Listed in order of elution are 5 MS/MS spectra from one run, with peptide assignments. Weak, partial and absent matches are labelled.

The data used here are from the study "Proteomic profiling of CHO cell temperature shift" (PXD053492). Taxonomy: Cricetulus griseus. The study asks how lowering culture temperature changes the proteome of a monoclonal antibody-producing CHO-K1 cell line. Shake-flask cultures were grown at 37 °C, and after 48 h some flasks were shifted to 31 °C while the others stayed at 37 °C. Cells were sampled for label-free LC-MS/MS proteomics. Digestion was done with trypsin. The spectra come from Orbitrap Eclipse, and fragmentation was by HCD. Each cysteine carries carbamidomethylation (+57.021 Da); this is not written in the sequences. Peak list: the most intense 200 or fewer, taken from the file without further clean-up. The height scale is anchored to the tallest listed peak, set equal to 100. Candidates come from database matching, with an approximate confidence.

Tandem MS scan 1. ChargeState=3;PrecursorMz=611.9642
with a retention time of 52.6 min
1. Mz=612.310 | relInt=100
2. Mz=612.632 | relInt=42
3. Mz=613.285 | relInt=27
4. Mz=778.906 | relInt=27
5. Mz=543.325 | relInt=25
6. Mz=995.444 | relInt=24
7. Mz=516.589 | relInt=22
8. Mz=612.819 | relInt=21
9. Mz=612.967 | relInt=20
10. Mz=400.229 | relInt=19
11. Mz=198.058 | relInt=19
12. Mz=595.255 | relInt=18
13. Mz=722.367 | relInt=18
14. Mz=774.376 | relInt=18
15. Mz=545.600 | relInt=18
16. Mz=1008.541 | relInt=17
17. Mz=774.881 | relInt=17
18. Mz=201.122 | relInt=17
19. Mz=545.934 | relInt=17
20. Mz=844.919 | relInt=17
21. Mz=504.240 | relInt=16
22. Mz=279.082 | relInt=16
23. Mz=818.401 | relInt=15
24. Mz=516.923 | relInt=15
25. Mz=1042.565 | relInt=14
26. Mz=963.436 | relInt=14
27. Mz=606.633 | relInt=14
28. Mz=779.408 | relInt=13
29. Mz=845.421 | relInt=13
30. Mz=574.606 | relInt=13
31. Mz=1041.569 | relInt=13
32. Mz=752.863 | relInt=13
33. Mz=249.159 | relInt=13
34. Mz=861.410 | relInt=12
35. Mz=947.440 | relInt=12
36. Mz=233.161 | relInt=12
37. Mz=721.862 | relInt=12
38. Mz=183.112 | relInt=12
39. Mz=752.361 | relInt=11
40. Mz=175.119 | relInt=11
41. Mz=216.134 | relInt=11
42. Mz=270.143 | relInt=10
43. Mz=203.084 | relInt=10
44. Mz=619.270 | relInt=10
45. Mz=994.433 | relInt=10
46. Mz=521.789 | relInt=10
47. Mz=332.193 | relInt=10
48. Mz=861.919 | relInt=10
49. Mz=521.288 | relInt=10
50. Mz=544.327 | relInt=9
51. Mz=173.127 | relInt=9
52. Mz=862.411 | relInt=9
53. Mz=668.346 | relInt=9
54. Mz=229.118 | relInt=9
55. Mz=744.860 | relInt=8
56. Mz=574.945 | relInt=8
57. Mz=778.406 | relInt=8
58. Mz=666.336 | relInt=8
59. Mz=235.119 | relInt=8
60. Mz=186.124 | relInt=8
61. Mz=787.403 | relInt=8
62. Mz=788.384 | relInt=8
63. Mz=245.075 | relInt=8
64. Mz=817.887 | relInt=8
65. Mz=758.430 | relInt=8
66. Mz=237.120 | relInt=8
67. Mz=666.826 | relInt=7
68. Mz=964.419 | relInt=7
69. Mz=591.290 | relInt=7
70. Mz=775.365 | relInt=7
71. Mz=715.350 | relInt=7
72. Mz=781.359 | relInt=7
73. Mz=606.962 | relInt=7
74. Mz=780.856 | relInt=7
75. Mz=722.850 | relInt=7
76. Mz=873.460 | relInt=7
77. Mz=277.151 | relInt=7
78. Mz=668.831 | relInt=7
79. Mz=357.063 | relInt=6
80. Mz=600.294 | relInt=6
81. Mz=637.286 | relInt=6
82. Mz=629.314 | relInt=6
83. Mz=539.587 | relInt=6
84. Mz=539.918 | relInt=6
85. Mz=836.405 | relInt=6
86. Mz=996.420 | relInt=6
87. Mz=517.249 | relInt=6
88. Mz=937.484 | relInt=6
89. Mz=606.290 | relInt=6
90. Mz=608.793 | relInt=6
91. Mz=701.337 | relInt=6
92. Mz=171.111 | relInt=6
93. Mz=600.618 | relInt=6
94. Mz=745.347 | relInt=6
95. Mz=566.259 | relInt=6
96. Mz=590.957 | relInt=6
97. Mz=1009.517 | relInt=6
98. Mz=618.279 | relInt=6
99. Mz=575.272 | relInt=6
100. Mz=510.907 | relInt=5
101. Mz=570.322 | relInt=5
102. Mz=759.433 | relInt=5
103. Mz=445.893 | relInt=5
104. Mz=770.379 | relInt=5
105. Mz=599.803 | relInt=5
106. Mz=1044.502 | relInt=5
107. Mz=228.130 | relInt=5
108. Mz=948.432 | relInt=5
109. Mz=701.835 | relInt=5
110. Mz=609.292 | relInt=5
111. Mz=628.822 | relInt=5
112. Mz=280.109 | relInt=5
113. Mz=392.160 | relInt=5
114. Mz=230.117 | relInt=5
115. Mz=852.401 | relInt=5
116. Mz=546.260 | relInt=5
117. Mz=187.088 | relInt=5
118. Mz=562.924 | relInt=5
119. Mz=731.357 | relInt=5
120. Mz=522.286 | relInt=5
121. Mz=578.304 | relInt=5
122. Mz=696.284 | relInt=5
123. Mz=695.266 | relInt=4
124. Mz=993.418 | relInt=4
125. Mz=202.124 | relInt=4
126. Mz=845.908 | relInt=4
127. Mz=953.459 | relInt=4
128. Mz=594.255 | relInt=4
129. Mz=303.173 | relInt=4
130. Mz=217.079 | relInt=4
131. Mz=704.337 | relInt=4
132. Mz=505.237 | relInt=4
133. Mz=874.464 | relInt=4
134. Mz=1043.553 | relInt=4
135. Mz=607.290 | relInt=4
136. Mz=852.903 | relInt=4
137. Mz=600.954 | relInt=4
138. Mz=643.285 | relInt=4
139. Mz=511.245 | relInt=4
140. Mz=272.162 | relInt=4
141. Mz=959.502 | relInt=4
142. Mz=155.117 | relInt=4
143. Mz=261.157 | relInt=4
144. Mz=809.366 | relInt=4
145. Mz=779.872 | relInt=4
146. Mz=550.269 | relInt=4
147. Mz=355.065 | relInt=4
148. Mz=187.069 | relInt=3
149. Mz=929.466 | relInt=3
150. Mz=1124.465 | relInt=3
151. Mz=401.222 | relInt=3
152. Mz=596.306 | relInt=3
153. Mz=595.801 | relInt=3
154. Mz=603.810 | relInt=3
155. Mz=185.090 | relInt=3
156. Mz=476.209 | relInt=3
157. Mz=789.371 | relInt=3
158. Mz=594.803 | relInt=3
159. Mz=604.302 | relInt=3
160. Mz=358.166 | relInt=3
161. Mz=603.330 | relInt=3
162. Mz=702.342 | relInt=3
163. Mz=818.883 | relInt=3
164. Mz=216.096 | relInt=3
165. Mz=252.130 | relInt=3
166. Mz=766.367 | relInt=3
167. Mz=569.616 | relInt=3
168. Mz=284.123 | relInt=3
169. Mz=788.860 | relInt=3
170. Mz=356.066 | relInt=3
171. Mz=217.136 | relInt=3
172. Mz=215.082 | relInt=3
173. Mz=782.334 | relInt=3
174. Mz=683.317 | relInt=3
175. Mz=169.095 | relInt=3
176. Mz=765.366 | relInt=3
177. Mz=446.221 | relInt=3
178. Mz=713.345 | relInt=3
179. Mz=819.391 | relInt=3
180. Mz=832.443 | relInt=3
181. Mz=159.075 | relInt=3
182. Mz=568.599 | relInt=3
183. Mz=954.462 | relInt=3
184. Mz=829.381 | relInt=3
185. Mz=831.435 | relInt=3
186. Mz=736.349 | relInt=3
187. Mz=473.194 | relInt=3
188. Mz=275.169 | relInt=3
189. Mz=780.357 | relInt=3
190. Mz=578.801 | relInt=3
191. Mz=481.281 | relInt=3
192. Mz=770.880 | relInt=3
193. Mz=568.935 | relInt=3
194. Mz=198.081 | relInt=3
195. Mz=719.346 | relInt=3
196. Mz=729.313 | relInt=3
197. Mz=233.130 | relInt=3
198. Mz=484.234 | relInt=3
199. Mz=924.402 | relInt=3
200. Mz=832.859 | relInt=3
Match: MM[Oxidation]LGETNPADSKPGTIR
Assignment confidence: likely, 65%
Runners-up: M[Oxidation]MLGETNPADSKPGTIR (unlikely, 25%)
Explained peaks for the leading candidate: 175.119 is y(1), 186.124 is y(3)-H2O^2, 215.082 is b(2)-CH4SO, 272.162 is y(5)^2, 279.082 is b(2), 392.160 is b(3), 521.288 is y(10)^2, 521.789 is y(10)^2 M+1, 522.286 is y(10)^2 M+2, 543.325 is y(5), 544.327 is y(5) M+1, 578.304 is y(11)^2, 578.801 is y(11)^2 M+1, 606.290 is prec-NH3^3, 628.822 is y(12)^2, 637.286 is b(12)-H2O^2, 713.345 is y(14)-NH3^2, 721.862 is y(14)^2, 722.367 is y(14)^2 M+1, 778.406 is y(15)^2, 1041.569 is y(10), 1042.565 is y(10) M+1

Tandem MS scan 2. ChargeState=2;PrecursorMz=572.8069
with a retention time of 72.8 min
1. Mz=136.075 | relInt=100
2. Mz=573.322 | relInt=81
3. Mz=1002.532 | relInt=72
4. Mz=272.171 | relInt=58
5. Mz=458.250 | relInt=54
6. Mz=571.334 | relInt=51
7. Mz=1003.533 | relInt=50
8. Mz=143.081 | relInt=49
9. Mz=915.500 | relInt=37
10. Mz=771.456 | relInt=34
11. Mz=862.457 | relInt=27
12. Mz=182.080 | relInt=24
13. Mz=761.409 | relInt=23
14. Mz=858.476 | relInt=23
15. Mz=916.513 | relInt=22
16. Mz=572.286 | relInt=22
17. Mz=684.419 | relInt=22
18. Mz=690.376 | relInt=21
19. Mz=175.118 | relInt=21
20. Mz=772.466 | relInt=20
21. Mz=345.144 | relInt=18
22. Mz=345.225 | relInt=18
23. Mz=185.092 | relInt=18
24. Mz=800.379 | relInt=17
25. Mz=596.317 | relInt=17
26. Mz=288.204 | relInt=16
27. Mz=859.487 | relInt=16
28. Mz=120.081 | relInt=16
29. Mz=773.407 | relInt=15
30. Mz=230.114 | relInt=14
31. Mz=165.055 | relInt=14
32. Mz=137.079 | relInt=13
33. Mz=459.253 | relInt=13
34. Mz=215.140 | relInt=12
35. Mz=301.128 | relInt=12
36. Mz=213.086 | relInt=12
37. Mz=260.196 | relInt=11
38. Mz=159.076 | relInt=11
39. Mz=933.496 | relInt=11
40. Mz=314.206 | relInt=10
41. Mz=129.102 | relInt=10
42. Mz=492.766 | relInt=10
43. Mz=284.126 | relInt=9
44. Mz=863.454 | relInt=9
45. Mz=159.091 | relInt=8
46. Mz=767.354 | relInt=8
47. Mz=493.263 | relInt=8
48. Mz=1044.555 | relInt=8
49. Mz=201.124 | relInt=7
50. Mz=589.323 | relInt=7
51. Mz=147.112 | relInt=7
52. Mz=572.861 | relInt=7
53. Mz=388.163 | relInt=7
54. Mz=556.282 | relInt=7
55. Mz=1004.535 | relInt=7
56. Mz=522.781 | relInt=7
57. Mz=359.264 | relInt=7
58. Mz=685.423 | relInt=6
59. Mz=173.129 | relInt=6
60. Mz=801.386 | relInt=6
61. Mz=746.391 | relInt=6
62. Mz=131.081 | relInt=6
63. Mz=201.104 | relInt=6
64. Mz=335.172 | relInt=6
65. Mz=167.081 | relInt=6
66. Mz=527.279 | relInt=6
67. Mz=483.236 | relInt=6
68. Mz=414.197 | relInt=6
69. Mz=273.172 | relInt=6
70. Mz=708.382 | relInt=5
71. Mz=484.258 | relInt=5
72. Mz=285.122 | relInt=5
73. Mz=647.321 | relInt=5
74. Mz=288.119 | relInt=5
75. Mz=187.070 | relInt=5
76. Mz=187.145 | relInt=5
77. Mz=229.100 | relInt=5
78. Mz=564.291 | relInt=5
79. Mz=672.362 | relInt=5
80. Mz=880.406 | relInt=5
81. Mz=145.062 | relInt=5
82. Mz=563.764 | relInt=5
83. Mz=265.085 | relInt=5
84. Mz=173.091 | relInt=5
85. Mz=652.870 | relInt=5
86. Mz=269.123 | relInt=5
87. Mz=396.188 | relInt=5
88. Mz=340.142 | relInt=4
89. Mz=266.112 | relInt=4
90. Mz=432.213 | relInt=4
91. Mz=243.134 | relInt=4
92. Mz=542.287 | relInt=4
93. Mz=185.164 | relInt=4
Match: AASGSSLLWPR
Assignment confidence: confident, 99%
Share of listed intensity explained: 38%; Backbone bonds with an ion: 8 of 10; Residues whose order the peaks leave open: none
Explained peaks: 143.081 is b(2), 159.091 is imm(W), 175.118 is y(1), 230.114 is b(3), 269.123 is b(4)-H2O, 272.171 is y(2), 273.172 is y(2) M+1, 314.206 is int SLL, 458.250 is y(3), 459.253 is y(3) M+1, 492.766 is y(9)-H2O^2, 564.291 is prec-NH3^2, 684.419 is y(5), 685.423 is y(5) M+1, 771.456 is y(6), 772.466 is y(6) M+1, 858.476 is y(7), 859.487 is y(7) M+1, 915.500 is y(8), 1002.532 is y(9), 1003.533 is y(9) M+1, 1004.535 is y(9) M+2

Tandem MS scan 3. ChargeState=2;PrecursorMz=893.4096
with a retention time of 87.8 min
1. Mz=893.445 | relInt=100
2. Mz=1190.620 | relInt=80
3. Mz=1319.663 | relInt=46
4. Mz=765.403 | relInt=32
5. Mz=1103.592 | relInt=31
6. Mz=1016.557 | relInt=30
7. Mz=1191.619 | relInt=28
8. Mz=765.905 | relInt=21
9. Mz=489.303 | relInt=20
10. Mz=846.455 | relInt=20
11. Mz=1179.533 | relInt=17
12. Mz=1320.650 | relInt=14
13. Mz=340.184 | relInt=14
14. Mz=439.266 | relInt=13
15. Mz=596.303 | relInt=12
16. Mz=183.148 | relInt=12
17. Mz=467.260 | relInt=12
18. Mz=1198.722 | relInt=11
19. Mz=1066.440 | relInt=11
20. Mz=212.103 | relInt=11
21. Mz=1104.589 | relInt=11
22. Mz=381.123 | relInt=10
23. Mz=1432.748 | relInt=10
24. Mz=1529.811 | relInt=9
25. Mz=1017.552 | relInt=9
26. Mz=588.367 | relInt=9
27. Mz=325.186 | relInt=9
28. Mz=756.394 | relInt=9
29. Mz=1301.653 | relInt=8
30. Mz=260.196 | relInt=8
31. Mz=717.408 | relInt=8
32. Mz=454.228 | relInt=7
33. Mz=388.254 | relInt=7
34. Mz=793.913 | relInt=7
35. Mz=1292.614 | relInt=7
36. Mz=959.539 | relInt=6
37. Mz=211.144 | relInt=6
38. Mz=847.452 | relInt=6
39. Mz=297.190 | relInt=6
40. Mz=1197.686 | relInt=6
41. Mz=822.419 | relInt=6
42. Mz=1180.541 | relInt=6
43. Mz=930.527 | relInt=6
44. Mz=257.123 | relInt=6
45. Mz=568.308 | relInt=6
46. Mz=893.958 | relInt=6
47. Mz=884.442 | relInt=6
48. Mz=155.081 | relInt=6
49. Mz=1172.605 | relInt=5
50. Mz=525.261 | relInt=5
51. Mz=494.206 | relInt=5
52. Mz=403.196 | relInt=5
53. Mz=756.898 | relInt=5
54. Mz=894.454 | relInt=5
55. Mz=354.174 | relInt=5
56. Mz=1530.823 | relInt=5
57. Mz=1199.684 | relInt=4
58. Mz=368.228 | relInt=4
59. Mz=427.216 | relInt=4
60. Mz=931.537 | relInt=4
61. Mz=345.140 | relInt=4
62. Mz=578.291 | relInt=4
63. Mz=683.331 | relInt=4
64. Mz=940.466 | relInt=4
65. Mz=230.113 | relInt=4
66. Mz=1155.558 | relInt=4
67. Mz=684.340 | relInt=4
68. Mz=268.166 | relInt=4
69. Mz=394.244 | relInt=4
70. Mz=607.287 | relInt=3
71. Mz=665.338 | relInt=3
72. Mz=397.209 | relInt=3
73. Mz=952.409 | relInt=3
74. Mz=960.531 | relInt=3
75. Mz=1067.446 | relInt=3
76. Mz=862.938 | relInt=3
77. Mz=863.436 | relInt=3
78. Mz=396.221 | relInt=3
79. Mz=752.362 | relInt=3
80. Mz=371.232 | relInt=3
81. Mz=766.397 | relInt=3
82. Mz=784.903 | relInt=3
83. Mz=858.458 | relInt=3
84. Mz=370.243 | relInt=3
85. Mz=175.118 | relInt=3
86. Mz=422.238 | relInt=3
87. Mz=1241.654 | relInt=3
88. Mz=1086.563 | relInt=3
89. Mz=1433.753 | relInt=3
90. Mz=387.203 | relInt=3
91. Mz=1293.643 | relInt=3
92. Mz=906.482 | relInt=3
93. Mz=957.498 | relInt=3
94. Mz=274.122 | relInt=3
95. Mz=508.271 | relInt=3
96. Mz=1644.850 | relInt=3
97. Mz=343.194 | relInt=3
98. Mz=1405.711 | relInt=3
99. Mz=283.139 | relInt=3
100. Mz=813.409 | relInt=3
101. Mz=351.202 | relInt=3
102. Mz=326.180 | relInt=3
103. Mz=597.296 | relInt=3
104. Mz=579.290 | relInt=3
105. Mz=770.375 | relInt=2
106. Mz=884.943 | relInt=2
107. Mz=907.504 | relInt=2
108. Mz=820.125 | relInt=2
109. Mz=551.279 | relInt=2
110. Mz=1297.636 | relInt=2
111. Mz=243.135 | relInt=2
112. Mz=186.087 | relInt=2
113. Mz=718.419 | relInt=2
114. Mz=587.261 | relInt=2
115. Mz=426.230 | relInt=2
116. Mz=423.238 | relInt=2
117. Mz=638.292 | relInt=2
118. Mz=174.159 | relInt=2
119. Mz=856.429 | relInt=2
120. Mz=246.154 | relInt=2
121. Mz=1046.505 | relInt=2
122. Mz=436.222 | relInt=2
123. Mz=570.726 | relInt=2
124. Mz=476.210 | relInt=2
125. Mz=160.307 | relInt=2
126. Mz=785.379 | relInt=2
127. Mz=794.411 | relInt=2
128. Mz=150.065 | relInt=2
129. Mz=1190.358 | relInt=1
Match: GYCLIINNNDFSEAR
Assignment confidence: probable, 90%
Share of listed intensity explained: 8%; Backbone bonds with an ion: 7 of 14; Residues whose order the peaks leave open: G1-C3, N8-E13
Explained peaks: 175.118 is y(1), 246.154 is y(2), 381.123 is b(3), 494.206 is b(4), 579.290 is a(5), 607.287 is b(5), 638.292 is y(11)-NH3^2, 952.409 is y(8), 1066.440 is y(9), 1067.446 is y(9) M+1, 1179.533 is y(10), 1180.541 is y(10) M+1, 1292.614 is y(11), 1405.711 is y(12)
Another precursor seems to contribute: AAGGPLESSGIEEVTQLK (2+, m/z 893.46): 257.123 is b(4), 260.196 is y(2), 354.174 is b(5), 388.254 is y(3), 467.260 is b(6), 489.303 is y(4), 588.367 is y(5), 596.303 is b(7), 683.331 is b(8), 717.408 is y(6), 846.455 is y(7), 940.466 is b(11), 959.539 is y(8), 1016.557 is y(9), 1103.592 is y(10), 1190.620 is y(11), 1319.663 is y(12), 1432.748 is y(13)

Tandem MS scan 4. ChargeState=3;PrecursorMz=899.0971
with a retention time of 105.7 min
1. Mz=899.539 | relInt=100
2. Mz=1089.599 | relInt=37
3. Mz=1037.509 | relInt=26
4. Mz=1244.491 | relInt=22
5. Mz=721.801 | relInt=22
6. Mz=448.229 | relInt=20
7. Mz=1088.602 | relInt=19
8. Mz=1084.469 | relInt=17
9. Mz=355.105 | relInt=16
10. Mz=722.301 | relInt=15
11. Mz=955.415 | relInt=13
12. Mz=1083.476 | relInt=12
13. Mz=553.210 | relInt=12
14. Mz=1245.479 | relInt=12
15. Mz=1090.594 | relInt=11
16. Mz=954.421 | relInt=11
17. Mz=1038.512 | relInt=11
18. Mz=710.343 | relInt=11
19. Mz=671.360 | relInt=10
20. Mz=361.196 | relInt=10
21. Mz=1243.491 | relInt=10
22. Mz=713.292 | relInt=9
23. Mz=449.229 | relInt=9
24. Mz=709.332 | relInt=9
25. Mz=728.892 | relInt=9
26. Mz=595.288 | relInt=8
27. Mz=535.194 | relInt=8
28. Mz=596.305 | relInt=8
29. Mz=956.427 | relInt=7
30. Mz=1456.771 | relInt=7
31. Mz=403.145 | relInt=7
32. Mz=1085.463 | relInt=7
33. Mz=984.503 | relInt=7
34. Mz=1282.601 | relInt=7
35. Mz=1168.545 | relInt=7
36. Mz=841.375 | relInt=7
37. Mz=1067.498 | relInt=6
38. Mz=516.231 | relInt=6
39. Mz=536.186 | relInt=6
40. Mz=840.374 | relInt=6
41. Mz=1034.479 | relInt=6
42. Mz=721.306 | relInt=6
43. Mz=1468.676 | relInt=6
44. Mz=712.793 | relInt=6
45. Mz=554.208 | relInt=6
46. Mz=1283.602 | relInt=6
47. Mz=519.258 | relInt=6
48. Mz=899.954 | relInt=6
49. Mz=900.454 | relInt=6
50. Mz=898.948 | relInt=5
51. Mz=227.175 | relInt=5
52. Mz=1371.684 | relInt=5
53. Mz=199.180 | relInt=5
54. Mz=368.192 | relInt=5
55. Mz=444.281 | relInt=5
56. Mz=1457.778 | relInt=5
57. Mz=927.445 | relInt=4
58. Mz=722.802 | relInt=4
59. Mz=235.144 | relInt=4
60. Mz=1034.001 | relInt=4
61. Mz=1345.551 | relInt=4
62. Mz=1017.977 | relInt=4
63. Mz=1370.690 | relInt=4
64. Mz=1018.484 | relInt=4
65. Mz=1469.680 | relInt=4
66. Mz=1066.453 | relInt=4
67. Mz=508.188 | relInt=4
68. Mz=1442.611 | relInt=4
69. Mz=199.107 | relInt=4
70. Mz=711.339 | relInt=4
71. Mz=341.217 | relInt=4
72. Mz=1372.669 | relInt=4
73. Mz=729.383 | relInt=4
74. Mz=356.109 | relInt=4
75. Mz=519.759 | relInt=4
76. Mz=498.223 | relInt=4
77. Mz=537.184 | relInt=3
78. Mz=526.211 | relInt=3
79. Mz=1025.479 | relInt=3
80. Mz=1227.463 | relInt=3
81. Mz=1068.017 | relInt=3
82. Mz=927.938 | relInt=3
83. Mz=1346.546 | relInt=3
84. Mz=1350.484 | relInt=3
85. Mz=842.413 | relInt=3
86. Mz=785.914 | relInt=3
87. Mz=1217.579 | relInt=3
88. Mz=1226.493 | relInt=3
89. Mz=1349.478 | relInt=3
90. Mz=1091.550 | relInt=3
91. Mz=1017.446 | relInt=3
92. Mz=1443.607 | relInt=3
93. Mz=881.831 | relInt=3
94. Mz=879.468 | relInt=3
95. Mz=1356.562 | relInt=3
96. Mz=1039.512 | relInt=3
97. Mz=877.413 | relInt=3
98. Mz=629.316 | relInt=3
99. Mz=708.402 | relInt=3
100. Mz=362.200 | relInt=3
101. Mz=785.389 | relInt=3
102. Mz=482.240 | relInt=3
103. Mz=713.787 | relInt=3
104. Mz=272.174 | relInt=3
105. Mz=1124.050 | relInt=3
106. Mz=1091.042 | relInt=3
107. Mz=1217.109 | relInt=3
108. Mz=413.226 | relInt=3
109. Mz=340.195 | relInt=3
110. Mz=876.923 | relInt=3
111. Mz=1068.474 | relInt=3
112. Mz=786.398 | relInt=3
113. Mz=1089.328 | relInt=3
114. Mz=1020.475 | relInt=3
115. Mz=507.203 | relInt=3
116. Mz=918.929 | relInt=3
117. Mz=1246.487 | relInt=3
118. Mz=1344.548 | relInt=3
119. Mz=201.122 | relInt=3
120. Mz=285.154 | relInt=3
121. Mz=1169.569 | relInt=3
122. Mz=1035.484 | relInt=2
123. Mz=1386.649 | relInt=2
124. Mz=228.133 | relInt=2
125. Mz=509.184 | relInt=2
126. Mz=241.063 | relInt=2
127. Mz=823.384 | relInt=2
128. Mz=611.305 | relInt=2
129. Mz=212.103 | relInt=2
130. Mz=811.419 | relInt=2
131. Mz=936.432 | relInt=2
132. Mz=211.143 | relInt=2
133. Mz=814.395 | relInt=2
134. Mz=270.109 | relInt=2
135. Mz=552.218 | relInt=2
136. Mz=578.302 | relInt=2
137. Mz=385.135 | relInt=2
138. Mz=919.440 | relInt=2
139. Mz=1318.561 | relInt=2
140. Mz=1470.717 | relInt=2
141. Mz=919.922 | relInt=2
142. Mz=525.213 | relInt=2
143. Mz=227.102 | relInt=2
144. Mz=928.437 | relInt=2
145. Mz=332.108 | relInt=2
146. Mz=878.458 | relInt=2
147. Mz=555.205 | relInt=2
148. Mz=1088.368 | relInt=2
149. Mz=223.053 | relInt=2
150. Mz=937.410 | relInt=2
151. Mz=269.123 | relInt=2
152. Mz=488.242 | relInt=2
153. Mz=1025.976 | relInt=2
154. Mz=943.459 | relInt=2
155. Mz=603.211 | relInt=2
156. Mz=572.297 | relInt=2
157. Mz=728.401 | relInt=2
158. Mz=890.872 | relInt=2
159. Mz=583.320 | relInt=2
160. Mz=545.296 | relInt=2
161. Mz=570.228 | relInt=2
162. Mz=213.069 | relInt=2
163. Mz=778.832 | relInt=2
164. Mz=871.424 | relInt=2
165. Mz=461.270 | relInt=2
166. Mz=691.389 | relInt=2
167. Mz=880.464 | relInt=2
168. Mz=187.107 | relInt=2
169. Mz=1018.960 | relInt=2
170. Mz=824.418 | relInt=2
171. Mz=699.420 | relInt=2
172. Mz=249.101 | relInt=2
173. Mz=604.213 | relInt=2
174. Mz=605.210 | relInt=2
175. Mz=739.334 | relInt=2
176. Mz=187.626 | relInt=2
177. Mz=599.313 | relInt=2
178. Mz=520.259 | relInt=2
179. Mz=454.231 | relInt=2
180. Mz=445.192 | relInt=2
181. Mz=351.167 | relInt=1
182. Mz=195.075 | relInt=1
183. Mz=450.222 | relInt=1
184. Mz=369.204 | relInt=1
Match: ATDDLINVTGNLWNMPENNGLHTR
Assignment confidence: probable, 90%
Share of listed intensity explained: 14%; Backbone bonds with an ion: 11 of 23; Residues whose order the peaks leave open: A1-D4, N7-V8, G10-L12, P16-E17, N18-L21, H22-R24
Explained peaks: 270.109 is b(3)-H2O, 385.135 is b(4)-H2O, 403.145 is b(4), 413.226 is y(3), 498.223 is b(5)-H2O, 516.231 is b(5), 519.258 is y(9)^2, 519.759 is y(9)^2 M+1, 520.259 is y(9)^2 M+2, 611.305 is b(6)-H2O, 629.316 is b(6), 811.419 is y(7), 824.418 is b(8)-H2O, 842.413 is b(8), 876.923 is y(15)^2, 918.929 is y(16)-NH3^2, 927.445 is y(16)^2, 943.459 is b(9), 1020.475 is y(9)-NH3, 1025.479 is y(18)-NH3^2, 1025.976 is y(18)-NH3^2 M+1, 1034.001 is y(18)^2, 1037.509 is y(9), 1038.512 is y(9) M+1, 1039.512 is y(9) M+2, 1168.545 is y(10), 1282.601 is y(11), 1283.602 is y(11) M+1, 1468.676 is y(12), 1469.680 is y(12) M+1

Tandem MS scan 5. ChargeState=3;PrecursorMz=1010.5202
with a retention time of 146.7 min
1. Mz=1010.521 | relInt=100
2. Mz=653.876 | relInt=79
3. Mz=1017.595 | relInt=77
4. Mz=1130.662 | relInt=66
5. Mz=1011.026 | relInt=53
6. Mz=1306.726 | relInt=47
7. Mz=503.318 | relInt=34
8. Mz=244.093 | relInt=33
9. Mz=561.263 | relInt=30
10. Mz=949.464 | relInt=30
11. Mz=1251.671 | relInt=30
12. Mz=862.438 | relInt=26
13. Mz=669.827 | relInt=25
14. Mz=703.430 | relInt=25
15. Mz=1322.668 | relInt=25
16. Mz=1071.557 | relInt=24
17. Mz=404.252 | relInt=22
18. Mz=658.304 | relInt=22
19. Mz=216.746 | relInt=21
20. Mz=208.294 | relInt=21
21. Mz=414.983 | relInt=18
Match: DQFGLSTILITDDSDMFINSLSIVASVK
Assignment confidence: probable, 90%
Share of listed intensity explained: 54%; Backbone bonds with an ion: 8 of 27; Residues whose order the peaks leave open: D1-Q2, F3-L5, S6-I8, L9-F17, N19-L21, S22-I23, A25-K28
Explained peaks: 244.093 is b(2), 404.252 is y(4), 503.318 is y(5), 561.263 is b(5), 703.430 is y(7), 862.438 is b(8), 1010.521 is prec^3, 1017.595 is y(10), 1071.557 is b(10)-NH3, 1130.662 is y(11)